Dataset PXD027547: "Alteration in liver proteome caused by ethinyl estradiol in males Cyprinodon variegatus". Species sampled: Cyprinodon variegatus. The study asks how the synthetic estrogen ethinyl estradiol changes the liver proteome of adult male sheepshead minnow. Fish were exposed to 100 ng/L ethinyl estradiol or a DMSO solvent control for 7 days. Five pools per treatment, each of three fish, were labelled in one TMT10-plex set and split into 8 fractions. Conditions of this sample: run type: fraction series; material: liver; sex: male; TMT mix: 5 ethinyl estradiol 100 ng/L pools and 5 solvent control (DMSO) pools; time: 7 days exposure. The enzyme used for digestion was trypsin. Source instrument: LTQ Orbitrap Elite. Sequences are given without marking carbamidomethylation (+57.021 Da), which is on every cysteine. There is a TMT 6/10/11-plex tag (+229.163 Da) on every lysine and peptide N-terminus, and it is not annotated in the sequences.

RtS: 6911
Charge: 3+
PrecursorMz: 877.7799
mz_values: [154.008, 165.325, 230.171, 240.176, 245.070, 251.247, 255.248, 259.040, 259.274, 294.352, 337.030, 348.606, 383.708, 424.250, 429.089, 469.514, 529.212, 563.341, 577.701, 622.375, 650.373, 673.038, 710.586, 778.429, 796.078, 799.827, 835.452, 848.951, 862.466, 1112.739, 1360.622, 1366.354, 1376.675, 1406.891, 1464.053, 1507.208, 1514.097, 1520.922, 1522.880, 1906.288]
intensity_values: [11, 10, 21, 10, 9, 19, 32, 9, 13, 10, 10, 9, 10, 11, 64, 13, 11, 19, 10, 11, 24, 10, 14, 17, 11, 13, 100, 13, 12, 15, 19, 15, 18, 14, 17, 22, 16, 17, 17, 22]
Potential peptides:
- LYGSAGGPPPEGAEEQEKDEL	0.90
Modified residues: only the fixed ones | Formula: C109[13C]8H181N25[15N]2O41 | Matched intensity: 31% | Cleavages seen: 6 of 20 | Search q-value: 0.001 | From protein: Endoplasmic reticulum chaperone BIP (A0A3Q2EDD4) | Position in protein: 632-652 | Precursor neutral mass: 2630.318 Da | Order taken from the database: L1-G3, A5-G6, P8-E11, G12-Q16, E17-L21
Assignments:
230.171,intact tag
563.341,b3
622.375,a4
650.373,b4
778.429,b6
835.452,b7
862.466,y5
1376.675,y10